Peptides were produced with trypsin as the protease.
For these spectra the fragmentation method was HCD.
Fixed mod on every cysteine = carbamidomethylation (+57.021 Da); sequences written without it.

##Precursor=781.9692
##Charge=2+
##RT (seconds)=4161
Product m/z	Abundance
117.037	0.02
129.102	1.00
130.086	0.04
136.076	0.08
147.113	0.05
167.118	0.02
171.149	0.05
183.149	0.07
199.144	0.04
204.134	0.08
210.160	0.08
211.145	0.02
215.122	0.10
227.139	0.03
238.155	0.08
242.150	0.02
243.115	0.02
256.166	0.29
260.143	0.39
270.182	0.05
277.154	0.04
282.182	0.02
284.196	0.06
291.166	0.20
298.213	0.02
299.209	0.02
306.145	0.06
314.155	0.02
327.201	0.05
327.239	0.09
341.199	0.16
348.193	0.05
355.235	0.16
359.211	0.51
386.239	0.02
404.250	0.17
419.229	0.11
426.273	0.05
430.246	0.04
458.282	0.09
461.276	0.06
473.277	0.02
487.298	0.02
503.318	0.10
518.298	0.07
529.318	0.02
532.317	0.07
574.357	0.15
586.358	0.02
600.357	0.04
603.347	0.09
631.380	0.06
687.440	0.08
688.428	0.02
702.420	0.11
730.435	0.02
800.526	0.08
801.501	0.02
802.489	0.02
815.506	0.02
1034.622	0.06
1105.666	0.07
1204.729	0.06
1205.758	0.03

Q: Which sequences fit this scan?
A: {"MKVVAAYLLAVLSGK": "almost certain, 99%"}

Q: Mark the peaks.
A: 147.113 -> y1, 204.134 -> y2, 291.166 -> y3, 404.250 -> y4, 503.318 -> y5, 574.357 -> y6, 687.440 -> y7, 800.526 -> y8, 1034.622 -> y10, 1105.666 -> y11, 1204.729 -> y12, 260.143 -> b2, 359.211 -> b3, 458.282 -> b4, 529.318 -> b5, 600.357 -> b6, 129.102 -> y1-18, 130.086 -> y1-17, 386.239 -> y4-18, 243.115 -> b2-17, 341.199 -> b3-18, 171.149 -> int(VV-28), 199.144 -> int(VV), 242.150 -> int(VAA), 270.182 -> int(VVA), 277.154 -> int(YL), 284.196 -> int(LAV), 298.213 -> int(LLA), 306.145 -> int(AAY), 327.239 -> int(KVV), 348.193 -> int(AYL), 419.229 -> int(AAYL), 461.276 -> int(AYLL), 136.076 -> imm(Y)

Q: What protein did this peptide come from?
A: Large ribosomal subunit protein P2y (RPP2B, Q9SLF7), residues 1 to 15; it is shared, with other genes numbering 3.